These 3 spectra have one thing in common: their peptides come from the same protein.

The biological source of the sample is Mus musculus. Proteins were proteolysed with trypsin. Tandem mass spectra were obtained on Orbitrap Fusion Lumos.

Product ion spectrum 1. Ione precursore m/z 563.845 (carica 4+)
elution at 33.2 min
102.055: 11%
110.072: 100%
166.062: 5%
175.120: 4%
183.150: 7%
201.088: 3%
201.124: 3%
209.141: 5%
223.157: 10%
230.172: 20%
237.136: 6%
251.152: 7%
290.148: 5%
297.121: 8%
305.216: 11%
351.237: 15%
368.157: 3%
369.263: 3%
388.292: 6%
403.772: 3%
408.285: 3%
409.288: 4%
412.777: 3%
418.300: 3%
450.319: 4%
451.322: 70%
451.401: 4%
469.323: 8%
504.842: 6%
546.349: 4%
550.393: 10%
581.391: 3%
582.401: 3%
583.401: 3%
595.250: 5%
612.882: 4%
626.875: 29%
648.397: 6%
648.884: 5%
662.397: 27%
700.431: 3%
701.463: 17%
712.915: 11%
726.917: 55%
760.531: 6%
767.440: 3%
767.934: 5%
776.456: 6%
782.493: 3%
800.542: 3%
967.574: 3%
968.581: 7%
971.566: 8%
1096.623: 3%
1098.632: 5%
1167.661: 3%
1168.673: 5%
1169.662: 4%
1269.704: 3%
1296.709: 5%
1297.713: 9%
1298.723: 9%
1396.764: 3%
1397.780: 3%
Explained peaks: 451.32 y(1) +K(+304.21); 701.46 y(3) +HL; 351.24 y(3) 2+; 800.54 y(4) +V; 369.26 b(1) 2+ +(+304.21)-K(+304.21); 412.78 b(2) 2+ +S; 469.32 b(3) 2+ +L; 504.84 b(4) 2+ +A; 626.88 b(6) 2+ +DE; 662.40 b(7) 2+ +A; 726.92 b(8) 2+ +E; 776.46 b(9) 2+ +V; 1297.71 y(9)-H2O; 403.77 b(2)-H2O 2+; 767.44 b(9)-H2O 2+; 767.93 b(9)-NH3 2+; 201.09 internal-EA; 201.12 internal-SL; 209.14 internal-VH-CO; 223.16 internal-HL-CO; 237.14 internal-VH; 251.15 internal-HL; 102.06 E immonium; 110.07 H immonium; 305.22 cleaved tag; 1298.72 y(9)-H2O isotope
Sequences that fit: {"(+304.21)-K(+304.21)SLADEAEVHLK(+304.21)": "confident, 99%"}

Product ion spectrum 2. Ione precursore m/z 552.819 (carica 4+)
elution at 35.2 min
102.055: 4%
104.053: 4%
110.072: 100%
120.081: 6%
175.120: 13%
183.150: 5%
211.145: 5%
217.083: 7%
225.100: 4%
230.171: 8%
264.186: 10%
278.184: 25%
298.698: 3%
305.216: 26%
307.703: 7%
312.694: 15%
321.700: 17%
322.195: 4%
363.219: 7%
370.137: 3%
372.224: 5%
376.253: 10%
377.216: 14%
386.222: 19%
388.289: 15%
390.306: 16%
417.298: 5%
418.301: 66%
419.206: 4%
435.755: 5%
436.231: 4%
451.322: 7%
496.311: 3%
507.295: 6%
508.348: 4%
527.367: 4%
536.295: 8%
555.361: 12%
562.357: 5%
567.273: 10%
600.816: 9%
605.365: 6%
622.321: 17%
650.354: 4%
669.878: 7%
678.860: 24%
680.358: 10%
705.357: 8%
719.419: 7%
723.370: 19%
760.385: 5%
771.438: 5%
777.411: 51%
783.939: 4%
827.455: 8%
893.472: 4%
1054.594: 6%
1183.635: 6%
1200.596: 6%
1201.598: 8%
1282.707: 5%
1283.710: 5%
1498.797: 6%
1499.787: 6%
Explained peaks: 175.12 y(1) +R; 436.23 y(3) +NF; 567.27 y(4) +M; 680.36 y(5) +L; 777.41 y(6) +P; 605.37 y(7) 2+ +K(+304.21); 669.88 y(8) 2+ +E; 719.42 y(9) 2+ +V; 783.94 y(10) 2+ +E; 827.46 y(11) 2+ +S; 418.30 b(1) +(+304.21)-L; 555.36 b(2) +H; 278.18 b(2) 2+; 321.70 b(3) 2+ +S; 771.44 b(4) +E; 386.22 b(4) 2+; 435.76 b(5) 2+ +V; 419.21 y(3)-NH3; 760.39 y(6)-NH3; 312.69 b(3)-H2O 2+; 377.22 b(4)-H2O 2+; 390.31 a(1); 527.37 a(2); 183.15 internal-PL-CO; 211.15 internal-PL; 217.08 internal-SE; 225.10 internal-HS; 562.36 internal-EK(+304.21); 102.06 E immonium; 104.05 M immonium; 110.07 H immonium; 120.08 F immonium; 305.22 cleaved tag
Sequences that fit: {"(+304.21)-LHSEVEK(+304.21)PLMNFR": "confident, 99%"}

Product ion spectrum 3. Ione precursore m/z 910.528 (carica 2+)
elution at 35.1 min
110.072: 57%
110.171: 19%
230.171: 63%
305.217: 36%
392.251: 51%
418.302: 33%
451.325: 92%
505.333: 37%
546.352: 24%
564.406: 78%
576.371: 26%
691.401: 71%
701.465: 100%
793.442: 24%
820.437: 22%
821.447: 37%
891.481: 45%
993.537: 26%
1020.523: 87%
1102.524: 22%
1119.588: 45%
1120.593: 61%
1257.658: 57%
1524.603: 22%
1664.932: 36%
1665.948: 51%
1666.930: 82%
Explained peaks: 451.33 y(1) +K(+304.21); 564.41 y(2) +L; 701.47 y(3) +H; 392.25 b(1) +(+304.21)-S; 505.33 b(2) +L; 576.37 b(3) +A; 691.40 b(4) +D; 820.44 b(5) +E; 891.48 b(6) +A; 1020.52 b(7) +E; 1119.59 b(8) +V; 110.07 H immonium; 305.22 cleaved tag; 1120.59 b(8) isotope
Sequences that fit: {"(+304.21)-SLADEAEVHLK(+304.21)": "confident, 99%"}

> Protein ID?
Growth arrest-specific protein 7 (Gas7, Q60780).

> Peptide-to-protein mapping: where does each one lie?
KSLADEAEVHLK (225-236), SLADEAEVHLK (226-236), LHSEVEKPLMNFR (241-253).

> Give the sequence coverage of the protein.
6% of the sequence (25 out of 421 residues).